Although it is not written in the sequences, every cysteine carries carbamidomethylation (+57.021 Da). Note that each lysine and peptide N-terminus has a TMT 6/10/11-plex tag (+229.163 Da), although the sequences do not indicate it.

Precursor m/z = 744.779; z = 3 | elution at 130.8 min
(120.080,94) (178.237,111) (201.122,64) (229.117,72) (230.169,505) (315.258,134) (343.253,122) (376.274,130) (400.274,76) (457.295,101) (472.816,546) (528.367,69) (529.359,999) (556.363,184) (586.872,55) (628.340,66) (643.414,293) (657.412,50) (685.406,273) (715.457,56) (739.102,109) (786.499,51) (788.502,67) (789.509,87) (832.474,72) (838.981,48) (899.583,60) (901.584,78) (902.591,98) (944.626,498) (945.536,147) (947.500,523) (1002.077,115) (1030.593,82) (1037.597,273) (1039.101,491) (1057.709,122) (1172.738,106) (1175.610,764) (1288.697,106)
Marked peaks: -
Candidate: not identified
Observed mass: 2231.315 Da

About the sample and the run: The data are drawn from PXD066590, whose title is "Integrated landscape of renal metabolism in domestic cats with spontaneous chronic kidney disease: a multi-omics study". Sample species: Felis catus. Sample conditions: material: kidney cortex. The digestion used trypsin. Measurements were performed with Orbitrap Fusion Lumos as the instrument.